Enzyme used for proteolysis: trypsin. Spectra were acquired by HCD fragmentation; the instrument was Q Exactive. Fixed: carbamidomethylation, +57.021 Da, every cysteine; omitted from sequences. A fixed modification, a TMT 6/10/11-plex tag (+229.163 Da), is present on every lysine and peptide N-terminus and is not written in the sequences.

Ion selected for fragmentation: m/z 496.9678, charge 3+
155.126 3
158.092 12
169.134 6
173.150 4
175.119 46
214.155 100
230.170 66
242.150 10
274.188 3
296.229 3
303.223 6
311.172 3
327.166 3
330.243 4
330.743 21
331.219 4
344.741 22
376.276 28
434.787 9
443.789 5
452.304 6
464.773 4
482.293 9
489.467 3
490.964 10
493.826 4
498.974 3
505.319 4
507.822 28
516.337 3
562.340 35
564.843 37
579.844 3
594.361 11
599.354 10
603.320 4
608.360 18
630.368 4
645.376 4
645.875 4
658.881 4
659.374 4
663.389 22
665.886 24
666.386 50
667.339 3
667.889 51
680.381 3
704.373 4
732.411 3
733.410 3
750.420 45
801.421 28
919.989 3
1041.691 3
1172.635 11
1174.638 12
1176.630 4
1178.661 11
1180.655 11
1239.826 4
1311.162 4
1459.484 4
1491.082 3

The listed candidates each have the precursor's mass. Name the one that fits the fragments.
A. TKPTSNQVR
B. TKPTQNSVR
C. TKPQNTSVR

(B)

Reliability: 99%
Peaks accounted for:
158.092,y1-NH3
175.119,y1
230.170,tag ion
274.188,y2
303.223,a1
327.166,int. PTQ
331.219,b1
344.741,b2++
434.787,b4-H2O++
443.789,b4++
490.964,parent-H2O+++
507.822,b5++
564.843,b6++
579.844,y8++
599.354,b7-H2O++
603.320,y5
608.360,b7++
704.373,y6
801.421,y7